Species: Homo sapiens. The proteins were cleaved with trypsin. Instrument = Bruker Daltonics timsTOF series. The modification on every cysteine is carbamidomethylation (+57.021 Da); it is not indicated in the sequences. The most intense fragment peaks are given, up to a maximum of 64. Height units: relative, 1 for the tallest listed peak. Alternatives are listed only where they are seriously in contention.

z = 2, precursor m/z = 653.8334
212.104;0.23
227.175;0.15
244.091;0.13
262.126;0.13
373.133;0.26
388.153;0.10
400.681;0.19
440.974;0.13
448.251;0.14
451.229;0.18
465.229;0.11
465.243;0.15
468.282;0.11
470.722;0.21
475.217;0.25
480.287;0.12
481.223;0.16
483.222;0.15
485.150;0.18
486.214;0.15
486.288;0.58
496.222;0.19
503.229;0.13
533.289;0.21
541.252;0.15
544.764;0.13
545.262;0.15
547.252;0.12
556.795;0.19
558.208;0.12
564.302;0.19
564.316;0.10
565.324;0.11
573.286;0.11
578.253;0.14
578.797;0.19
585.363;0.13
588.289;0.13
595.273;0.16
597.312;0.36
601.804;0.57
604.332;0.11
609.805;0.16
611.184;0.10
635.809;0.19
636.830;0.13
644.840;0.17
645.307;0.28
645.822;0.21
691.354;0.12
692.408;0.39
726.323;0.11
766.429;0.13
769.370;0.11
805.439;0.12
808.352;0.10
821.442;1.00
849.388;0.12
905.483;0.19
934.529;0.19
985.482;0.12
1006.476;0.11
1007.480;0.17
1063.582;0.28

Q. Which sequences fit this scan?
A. NEEIEKLEFR
Reliability: 99%

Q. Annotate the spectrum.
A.
| m/z | ion |
|---|---|
| 821.442 | y6 |
| 692.408 | y5 |
| 1063.582 | y8 |
| 373.133 | b3 |
| 934.529 | y7 |
| 451.229 | y3 |
| 644.840 | prec-H2O 2+ |
| 486.214 | b4 |
| 244.091 | b2 |
| 588.289 | y9-NH3 2+ |
| 985.482 | b8 |
| 726.323 | b6-NH3 |
| 564.316 | y4 |

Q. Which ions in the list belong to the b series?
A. b2, b3, b4 and b8.

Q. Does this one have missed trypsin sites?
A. 1: after K6.

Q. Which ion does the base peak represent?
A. For m/z 821.442, the assignment is y6: the last 6 residues (EKLEFR), charge 1+.